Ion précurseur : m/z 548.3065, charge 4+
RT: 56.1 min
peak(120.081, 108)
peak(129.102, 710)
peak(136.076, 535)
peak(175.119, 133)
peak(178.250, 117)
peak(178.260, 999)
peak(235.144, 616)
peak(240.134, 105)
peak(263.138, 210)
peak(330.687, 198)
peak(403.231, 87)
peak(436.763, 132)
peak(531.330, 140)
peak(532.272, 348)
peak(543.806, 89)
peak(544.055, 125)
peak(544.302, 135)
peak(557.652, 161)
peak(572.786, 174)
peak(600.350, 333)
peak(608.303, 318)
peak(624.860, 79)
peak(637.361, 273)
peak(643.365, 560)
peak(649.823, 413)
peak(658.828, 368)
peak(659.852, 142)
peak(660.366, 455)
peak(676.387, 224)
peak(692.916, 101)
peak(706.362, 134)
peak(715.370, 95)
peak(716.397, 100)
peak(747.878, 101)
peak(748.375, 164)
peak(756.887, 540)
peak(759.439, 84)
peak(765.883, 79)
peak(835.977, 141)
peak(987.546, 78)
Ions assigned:
ion	m/z
y1+	175.119
y3+	403.231
y4+	532.272
y5+	660.366
y5++	330.687
y6+	759.439
y7++	436.763
y8+	987.546
y9++	543.806
y10++	600.350
y12++	692.916
y15++	835.977
y15+++	557.652
y17+++	643.365
y18+++	676.387
b2+	263.138
b12++	659.852
b13++	716.397
a2+	235.144
p-NH3++++	544.055
immonium Y	136.076
p-NH3++++ M+1	544.302
Likeliest peptide: YVEKGTQGKIVDLVKELDR, 0.99
Formula: C97H164N26O31 | Calculated mass: 2189.2056 Da | Precursor mass error: -4.0 ppm | Explained intensity: 50% | Bonds covered: 13 of 18 | Protein: Alpha-1-antitrypsin (SERPINA1, P01009) | Protein positions: 184-202 | Taxon: Homo sapiens | Observed mass: 2189.197 Da | Stretches of unproven order: E3-K4, G5-Q7, G8-K9, L17-D18

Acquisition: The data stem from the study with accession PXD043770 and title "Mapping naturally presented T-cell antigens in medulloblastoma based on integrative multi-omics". Species: Homo sapiens. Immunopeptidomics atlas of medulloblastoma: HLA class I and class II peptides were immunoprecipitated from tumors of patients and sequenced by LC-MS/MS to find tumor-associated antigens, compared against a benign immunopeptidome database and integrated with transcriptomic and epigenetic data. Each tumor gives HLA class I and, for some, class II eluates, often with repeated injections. No protease was used to prepare these peptides. For these measurements the instrument was Orbitrap Fusion Lumos and fragmentation was done by HCD.